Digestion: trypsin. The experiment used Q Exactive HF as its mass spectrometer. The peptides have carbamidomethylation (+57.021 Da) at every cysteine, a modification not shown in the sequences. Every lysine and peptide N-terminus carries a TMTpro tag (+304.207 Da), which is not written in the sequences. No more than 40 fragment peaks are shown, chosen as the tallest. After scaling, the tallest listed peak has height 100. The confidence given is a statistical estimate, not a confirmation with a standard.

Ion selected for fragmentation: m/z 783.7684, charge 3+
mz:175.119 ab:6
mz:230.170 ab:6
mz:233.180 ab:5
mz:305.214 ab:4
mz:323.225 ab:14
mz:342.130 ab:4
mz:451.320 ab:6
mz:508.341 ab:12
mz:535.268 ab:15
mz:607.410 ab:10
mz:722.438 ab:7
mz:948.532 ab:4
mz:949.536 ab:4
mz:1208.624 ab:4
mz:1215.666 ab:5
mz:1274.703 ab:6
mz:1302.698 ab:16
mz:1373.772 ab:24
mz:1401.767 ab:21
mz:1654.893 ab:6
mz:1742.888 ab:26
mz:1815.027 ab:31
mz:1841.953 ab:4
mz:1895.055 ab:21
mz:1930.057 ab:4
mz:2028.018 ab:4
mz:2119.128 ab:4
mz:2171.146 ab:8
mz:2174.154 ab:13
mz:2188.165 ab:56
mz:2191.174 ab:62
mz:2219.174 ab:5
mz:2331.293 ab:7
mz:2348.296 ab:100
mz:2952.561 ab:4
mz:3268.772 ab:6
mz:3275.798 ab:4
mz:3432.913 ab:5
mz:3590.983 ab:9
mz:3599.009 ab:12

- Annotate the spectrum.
  451.320 y1, 508.341 y2, 607.410 y3, 722.438 y4, 948.532 y6, 1815.027 y14, 1930.057 y15, 535.268 b2, 1215.666 b8, 1302.698 b9, 1401.767 b10, 1742.888 b13, 1841.953 b14, 1274.703 a9, 1373.772 a10, 342.130 int. PED, 305.214 tag ion, 949.536 y6 13C

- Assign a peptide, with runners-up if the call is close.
  N(+0.98)DIRPLSNSVPEDVGK (confidence 98%)

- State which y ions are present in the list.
  y1, y2, y3, y4, y6, y14 and y15.

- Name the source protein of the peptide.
  Small glutamine-rich tetratricopeptide repeat-containing protein beta (Sgtb, Q80W98), residues 69 to 84.